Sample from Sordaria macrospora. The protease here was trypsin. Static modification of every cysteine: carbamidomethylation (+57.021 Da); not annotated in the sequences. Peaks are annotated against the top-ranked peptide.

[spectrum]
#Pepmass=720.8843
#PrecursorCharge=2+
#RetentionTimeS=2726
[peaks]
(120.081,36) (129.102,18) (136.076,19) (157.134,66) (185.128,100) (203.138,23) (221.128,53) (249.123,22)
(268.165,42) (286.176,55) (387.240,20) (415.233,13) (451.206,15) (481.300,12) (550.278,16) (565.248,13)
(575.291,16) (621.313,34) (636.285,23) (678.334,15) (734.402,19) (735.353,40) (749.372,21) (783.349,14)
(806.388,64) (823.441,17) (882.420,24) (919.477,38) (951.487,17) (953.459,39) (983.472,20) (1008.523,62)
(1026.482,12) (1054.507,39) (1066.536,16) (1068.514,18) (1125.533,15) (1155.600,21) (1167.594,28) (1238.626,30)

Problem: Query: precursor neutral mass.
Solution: 1439.754 Da, i.e. (m/z − 1.00728) × 2.

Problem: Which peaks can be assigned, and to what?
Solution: Imm-F at 120.081, a2 at 157.134, b2 at 185.128, y2 at 203.138, internal TF-CO at 221.128, internal TF at 249.123, b3-H2O at 268.165, b3 at 286.176, b4-H2O at 415.233, b13-H2O^2+ at 575.291, y9 at 823.441, y11 at 951.487, y12 at 1008.523, b12 at 1068.514, y13 at 1155.600, b13 at 1167.594, b14 at 1238.626

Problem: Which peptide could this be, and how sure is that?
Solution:
#1 LATFGGAGGQHAVAIA 99%

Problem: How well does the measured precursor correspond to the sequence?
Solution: The computed m/z is 720.8833; the error is therefore +1.3 ppm.

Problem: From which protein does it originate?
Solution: 5-oxoprolinase (SMACR_03136, A0A8S8ZXX1), residues 510 to 525.